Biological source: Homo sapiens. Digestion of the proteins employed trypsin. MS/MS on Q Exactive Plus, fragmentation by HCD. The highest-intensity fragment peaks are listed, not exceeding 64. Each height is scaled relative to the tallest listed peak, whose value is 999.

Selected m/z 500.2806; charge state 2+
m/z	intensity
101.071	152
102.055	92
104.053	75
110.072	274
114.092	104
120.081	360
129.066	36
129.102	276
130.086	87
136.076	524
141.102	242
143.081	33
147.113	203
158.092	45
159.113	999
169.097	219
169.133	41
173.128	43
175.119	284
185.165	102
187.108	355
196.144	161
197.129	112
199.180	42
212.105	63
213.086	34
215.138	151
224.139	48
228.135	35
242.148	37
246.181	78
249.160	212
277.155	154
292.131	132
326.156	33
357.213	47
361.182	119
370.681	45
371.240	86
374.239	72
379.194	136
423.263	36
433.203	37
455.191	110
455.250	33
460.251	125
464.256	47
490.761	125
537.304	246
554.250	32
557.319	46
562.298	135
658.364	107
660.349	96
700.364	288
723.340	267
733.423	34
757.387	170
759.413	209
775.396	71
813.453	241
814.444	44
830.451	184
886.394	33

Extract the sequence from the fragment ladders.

A precursor at m/z 500.2806 with charge 2+ means a neutral mass of 998.547 Da.

y-ion series, C-terminus onward, starting at 19.018 (water plus a proton):
y1 147.113: +128.095 = K
y2 246.181: +99.068 = V
y3 374.239: +128.058 = Q
y4 537.304: +163.065 = Y
y5 700.364: +163.060 = Y
y6 813.453: +113.089 = L/I
Gap from the last y ion to MH+: 186.10 = a gap that may be S + V (this step gives no order)

Putting the steps together: <186.10>LYYQVK. This is not a full sequence. Read L as L or I.

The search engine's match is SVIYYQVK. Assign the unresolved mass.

186.10 Da is SV, whose residues add up to 186.100.
Total: 998.544 Da calculated, 998.547 Da from the precursor.

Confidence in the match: secure, 99%
Peak assignments:
147.113,y1 +K
246.181,y2 +V
374.239,y3 +Q
537.304,y4 +Y
700.364,y5 +Y
813.453,y6 +I
187.108,b2 +SV
129.102,y1-H2O
130.086,y1-NH3
357.213,y3-NH3
169.097,b2-H2O
159.113,a2
455.191,int(YYQ)
101.071,Imm-Q
136.076,Imm-Y